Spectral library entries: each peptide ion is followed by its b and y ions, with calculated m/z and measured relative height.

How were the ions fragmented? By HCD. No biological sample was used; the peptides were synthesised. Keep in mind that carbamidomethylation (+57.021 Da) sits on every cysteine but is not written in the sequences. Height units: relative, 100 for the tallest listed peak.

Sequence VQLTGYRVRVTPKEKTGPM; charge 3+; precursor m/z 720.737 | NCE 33
967.04 = 26 = y17++; 957.55 = 54 = b17++; 929.04 = 16 = b16++; 910.50 = 12 = y16++; 887.47 = 8 = y8
878.52 = 58 = b15++; 814.47 = 18 = b14++; 749.95 = 11 = b13++; 637.37 = 7 = b11++; 537.31 = 12 = b9++
533.28 = 7 = y5; 405.18 = 8 = y4; 341.22 = 7 = b3; 304.13 = 38 = y3; 247.11 = 100 = y2
228.13 = 39 = b2

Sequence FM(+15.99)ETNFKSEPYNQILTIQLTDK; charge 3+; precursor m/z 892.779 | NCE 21
1390.60 = 13 = b11; 1191.61 = 53 = y20++; 1130.48 = 16 = b9; 1127.09 = 16 = y19++; 1076.57 = 15 = y18++
1044.63 = 36 = y9; 931.55 = 100 = y8; 929.94 = 21 = b15++; 873.40 = 73 = b14++; 818.46 = 44 = y7
816.85 = 61 = b13++; 773.93 = 29 = y13++; 717.41 = 12 = y6; 604.33 = 12 = y5; 476.27 = 10 = y4
363.19 = 11 = y3; 295.11 = 18 = b2; 147.11 = 8 = y1

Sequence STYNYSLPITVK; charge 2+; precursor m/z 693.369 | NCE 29
1298.70 = 1 = y11; 1197.65 = 23 = y10; 1034.59 = 61 = y9; 920.55 = 68 = y8; 829.37 = 1 = b7
757.48 = 100 = y7; 716.29 = 2 = b6; 670.45 = 28 = y6; 629.26 = 12 = b5; 599.33 = 4 = y10++
557.37 = 83 = y5; 466.19 = 12 = b4; 460.31 = 2 = y4; 352.15 = 5 = b3; 347.23 = 21 = y3
246.18 = 7 = y2; 189.09 = 18 = b2; 147.11 = 10 = y1

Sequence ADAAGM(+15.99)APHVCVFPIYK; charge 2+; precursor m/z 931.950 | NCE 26
1553.72 = 16 = b15; 1534.75 = 3 = y13; 1343.59 = 56 = b13; 1330.70 = 21 = y11; 1259.66 = 96 = y10
1196.52 = 22 = b12; 1162.61 = 10 = y9; 1097.45 = 4 = b11; 1025.55 = 15 = y8; 937.42 = 27 = b10
926.48 = 36 = y7; 896.43 = 10 = y16++; 858.90 = 11 = b16++; 838.92 = 74 = y15++; 838.35 = 11 = b9
803.40 = 22 = y14++; 777.37 = 12 = b15++; 767.88 = 35 = y13++; 766.45 = 4 = y6; 739.37 = 9 = y12++
720.82 = 20 = b14++; 672.30 = 10 = b13++; 667.38 = 24 = y5; 665.85 = 8 = y11++; 630.33 = 15 = y10++
604.24 = 34 = b7; 598.76 = 3 = b12++; 533.20 = 18 = b6; 520.31 = 100 = y4; 423.26 = 3 = y3
386.17 = 3 = b5; 329.15 = 5 = b4; 310.18 = 68 = y2; 258.11 = 15 = b3; 147.11 = 13 = y1

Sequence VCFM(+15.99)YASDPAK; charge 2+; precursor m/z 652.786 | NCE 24
1045.47 = 100 = y9; 990.37 = 10 = b8; 898.40 = 26 = y8; 788.31 = 7 = b6; 751.36 = 32 = y7
603.25 = 55 = y10++; 588.30 = 44 = y6; 554.21 = 17 = b4; 523.24 = 12 = y9++; 517.26 = 18 = y5
430.23 = 7 = y4; 407.17 = 11 = b3; 315.20 = 48 = y3; 260.11 = 73 = b2; 147.11 = 13 = y1

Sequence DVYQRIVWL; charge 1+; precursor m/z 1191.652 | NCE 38
1076.63 = 100 = y8; 1060.56 = 14 = b8; 775.41 = 21 = b6; 686.43 = 25 = y5; 662.33 = 98 = b5
506.22 = 20 = b4; 378.17 = 42 = b3; 318.18 = 18 = y2; 215.10 = 47 = b2

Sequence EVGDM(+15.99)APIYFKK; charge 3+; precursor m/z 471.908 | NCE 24
866.51 = 6 = y7; 795.48 = 26 = y6; 698.42 = 3 = y5; 642.84 = 2 = y11++; 619.24 = 1 = b6
593.30 = 100 = y10++; 585.34 = 16 = y4; 564.79 = 7 = y9++; 548.20 = 2 = b5; 507.28 = 22 = y8++
433.76 = 10 = y7++; 422.28 = 7 = y3; 398.24 = 13 = y6++; 349.72 = 1 = y5++; 293.17 = 3 = y4++
286.14 = 1 = b3; 275.21 = 3 = y2; 229.12 = 2 = b2; 211.64 = 1 = y3++; 147.11 = 4 = y1